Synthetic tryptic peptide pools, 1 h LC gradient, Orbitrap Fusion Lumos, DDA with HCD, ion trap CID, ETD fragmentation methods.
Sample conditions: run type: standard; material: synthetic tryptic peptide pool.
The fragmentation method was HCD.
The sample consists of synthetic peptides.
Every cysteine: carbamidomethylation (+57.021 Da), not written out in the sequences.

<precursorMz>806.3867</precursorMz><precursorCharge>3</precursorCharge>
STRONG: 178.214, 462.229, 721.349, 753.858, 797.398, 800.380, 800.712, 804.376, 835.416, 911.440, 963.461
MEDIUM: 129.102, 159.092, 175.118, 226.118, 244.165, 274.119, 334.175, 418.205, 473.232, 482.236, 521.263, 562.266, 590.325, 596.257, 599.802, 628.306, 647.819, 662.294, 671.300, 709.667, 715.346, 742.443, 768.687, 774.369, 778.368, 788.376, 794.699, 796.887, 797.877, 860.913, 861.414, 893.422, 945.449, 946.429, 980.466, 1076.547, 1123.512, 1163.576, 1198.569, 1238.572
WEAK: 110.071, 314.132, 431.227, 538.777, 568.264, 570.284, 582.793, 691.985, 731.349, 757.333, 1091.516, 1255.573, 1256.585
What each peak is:
175.12 → y1 +R
462.23 → y4 +GTE
590.33 → y5 +K
721.35 → y6 +M
835.42 → y7 +N
418.21 → y7++
963.46 → y8 +Q
482.24 → y8++
1076.55 → y9 +L
538.78 → y9++
1163.58 → y10 +S
647.82 → y11++ +M
753.86 → y13++ +PD
804.38 → y14++ +T
860.91 → y15++ +I
715.35 → y19+++
768.69 → y20+++ +C
274.12 → b2 +LC
596.26 → b5 +ANH
911.44 → b8 +TIT
1123.51 → b10 +PD
562.27 → b10++
671.30 → b12++ +MS
945.45 → y8-H2O
946.43 → y8-NH3
473.23 → y8-H2O++
893.42 → b8-H2O
662.29 → b12-H2O++
568.26 → a5
800.38 → precursor-H2O+++
800.71 → precursor-NH3+++
314.13 → int. TPD
110.07 → immonium H
861.41 → y15++ M+1
Top candidate: LCANHTITPDMSLQNMKGTER, confident
Mods: only the fixed ones
Elemental formula: C98H165N31O34S3
Monoisotopic mass: 2416.1297 Da
Precursor mass error: +3.5 ppm
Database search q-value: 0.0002
Residues whose order the peaks leave open: A3-H5, P9-D10, G18-E20